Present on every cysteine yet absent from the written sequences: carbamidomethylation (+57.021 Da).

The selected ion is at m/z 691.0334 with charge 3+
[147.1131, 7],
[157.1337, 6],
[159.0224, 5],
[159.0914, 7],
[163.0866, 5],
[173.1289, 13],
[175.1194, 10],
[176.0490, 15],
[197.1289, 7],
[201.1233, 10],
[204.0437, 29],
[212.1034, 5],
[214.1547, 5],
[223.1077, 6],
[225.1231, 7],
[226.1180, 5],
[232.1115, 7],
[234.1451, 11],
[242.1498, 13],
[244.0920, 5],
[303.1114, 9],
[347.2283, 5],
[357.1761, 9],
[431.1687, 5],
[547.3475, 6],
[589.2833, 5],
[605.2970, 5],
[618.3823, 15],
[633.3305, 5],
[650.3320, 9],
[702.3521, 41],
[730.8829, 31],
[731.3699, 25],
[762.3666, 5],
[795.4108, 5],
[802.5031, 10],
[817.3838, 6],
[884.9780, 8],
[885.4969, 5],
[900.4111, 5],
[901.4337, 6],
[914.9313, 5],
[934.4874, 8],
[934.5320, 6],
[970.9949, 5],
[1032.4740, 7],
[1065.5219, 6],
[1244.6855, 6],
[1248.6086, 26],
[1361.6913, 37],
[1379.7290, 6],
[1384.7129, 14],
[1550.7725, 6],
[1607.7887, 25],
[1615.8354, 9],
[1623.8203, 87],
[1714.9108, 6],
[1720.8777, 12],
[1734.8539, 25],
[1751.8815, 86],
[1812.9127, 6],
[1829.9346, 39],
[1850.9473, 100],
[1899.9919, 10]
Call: LQDVYAHADQQAIASLLSK
Confidence: 0.99
PTMs: none; Monoisotopic mass: 2070.0746 Da; Explained intensity: 17%; Backbone bonds with an ion: 10 of 18; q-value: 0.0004; Protein: Protein transport protein SEC24 (NEMVEDRAFT_v1g142809, A7T276); Organism: Nematostella vectensis; Observed mass: 2070.078 Da
Matched peaks: 1829.9346 = y17; 618.3823 = y6; 242.1498 = b2; 234.1451 = y2; 802.5031 = y8; 1615.8354 = y15; 357.1761 = b3; 147.1131 = y1; 225.1231 = b2-NH3; 1244.6855 = y12; 1714.9108 = y16; 1812.9127 = y17-NH3; 547.3475 = y5; 970.9949 = y18-NH3++; 347.2283 = y3; 214.1547 = a2

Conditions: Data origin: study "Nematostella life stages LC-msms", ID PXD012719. Taxonomy: Nematostella vectensis. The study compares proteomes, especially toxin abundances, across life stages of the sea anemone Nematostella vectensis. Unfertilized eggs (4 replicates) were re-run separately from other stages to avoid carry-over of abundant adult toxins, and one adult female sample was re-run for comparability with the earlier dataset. The proteins were cleaved with trypsin. Instrument = Q Exactive. Multiply charged fragments may be listed at their singly charged m/z, since the data were charge-deconvoluted.